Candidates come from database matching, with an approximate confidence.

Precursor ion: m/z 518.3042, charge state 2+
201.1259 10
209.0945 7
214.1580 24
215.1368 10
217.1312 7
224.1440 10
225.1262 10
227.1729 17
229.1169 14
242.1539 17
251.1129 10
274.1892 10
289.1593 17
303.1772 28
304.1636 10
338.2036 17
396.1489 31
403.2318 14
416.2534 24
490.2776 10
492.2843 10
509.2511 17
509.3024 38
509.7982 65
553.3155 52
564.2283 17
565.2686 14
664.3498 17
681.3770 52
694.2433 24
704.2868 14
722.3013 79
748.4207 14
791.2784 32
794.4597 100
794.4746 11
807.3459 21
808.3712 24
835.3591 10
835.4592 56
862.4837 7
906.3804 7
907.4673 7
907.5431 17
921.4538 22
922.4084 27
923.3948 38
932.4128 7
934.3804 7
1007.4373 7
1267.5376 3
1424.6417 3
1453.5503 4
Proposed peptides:
1. QILQHLQR (confidence 99%)
Calculated monoisotopic mass: 1034.5985 Da; Mass error: -4.5 ppm; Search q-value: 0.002; Precursor neutral mass: 1034.594 Da; Residues the ladder does not order: Q7-R8
Ions assigned: y2 (303.1772); y3 (416.2534); y4 (553.3155); y5 (681.3770); y6 (794.4597); y7 (907.5431); b2 (242.1539); y5-NH3 (664.3498); b2-NH3 (225.1262); b3-NH3 (338.2036); a2 (214.1580); prec-H2O++ (509.3024); prec-NH3++ (509.7982); internal IL (227.1729)

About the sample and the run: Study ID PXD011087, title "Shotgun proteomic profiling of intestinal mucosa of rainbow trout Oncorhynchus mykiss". The sample is from Oncorhynchus mykiss. Rainbow trout were bath-exposed to Yersinia ruckeri biotype 1 (CSF007-82) or biotype 2 (A7959-11), or mock-exposed to sterile broth, and the posterior intestinal mucosa was sampled to profile proteome changes. Pools of three fish form three biological replicates per group; these runs are the information-dependent acquisition runs at 3 days post exposure. Experimental condition: material: posterior intestinal mucosa; treatment: Yersinia ruckeri biotype 2 (A7959-11) bath exposure; time: 3 days post exposure; extract: FASP tryptic digest. The proteins were cleaved with trypsin. Analysis was carried out on TripleTOF 5600.